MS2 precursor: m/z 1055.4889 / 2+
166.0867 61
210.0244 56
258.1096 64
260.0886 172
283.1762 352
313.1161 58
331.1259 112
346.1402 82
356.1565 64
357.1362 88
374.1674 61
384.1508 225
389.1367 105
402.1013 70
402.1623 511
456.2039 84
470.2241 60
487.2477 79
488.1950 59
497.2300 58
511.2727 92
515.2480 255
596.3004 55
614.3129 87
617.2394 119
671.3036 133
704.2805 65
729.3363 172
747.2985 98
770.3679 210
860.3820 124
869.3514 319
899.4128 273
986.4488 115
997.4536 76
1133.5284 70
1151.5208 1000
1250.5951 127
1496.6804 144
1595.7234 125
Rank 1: SGDAAIVDMVPGKPMC[Carbamidomethyl]VESF, firm, 99%
Modifications: carbamidomethylation on C16
Chemical formula: C90H144N22O30S3
Calculated monoisotopic mass: 2108.9581 Da
Mass error: +2.4 ppm
Share of listed intensity explained: 76%
Cleavages seen: 11 of 19
What each peak is: 166.09: y1, 869.35: y7, 997.45: y8, 1151.52: y10, 1250.60: y11, 1496.68: y13, 1595.72: y14, 260.09: b3, 331.13: b4, 402.16: b5, 515.25: b6, 614.31: b7, 729.34: b8, 860.38: b9, 1133.53: y10-H2O, 313.12: b4-H2O, 384.15: b5-H2O, 497.23: b6-H2O, 596.30: b7-H2O, 374.17: a5, 258.11: internal DAA, 283.18: internal PGK, 511.27: internal PGKPM, 617.24: internal PMC[Carbamidomethyl]VE, 671.30: internal PGKPMC[Carbamidomethyl], 704.28: internal PMC[Carbamidomethyl]VES

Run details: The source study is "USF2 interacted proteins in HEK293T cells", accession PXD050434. The sample analysed here came from Homo sapiens. USF2 was identified as a repressor of lysosomal genes, and this study seeks its co-repressor complex. GFP-tagged USF2 was overexpressed in HEK293T cells and pulled down with GFP-Trap beads, and the co-purified proteins were identified by LC-MS/MS. Sample details: strain: HEK293T; material: cells; genotype: overexpression of GFP-USF2; treatment: GFP-Trap pull-down (bait GFP-USF2); extract: GFP-Trap eluate. Protein digestion was performed with trypsin. Tandem mass spectra were obtained on Orbitrap Exploris 240 by means of HCD fragmentation.